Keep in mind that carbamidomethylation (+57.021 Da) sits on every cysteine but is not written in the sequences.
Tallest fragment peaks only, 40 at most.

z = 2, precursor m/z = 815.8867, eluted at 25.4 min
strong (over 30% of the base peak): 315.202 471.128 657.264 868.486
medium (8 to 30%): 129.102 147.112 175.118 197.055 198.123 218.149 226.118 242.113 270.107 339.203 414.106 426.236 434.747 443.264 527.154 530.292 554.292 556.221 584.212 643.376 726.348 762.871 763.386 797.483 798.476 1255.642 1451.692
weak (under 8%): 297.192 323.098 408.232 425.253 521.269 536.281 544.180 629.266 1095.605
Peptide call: (ac)-M(ox)ADCGGLPQISQPAK, 90%
Modifications: acetylation on the N-terminus and oxidation on M1; Chemical formula: C67H111N19O24S2; Theoretical neutral mass: 1629.7491 Da; Explained intensity: 49%; Bond coverage: 9 of 14; Residues whose order the peaks leave open: M1-D3, G5-L7, P8-Q9
Fragment annotation: 868.486 = y8+ | 315.202 = y3+ | 530.292 = y5+ | 147.112 = y1+ | 554.292 = internal PQISQ | 339.203 = internal LPQ | 426.236 = y4-NH3+ | 129.102 = y1-H2O+ | 1255.642 = y12+ | 643.376 = y6+ | 443.264 = y4+ | 434.747 = y8++ | 218.149 = y2+ | 425.253 = y4-H2O+ | 1095.605 = y11+ | 297.192 = y3-H2O+

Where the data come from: Species: Homo sapiens. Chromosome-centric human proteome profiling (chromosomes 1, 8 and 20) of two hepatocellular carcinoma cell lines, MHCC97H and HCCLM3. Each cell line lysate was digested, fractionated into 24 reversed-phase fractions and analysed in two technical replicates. Experimental condition: run type: fraction series; strain: HCCLM3; material: cells; health: hepatocellular carcinoma; method: Q Exactive, data-dependent LC-MS/MS. Spectra were acquired by HCD fragmentation.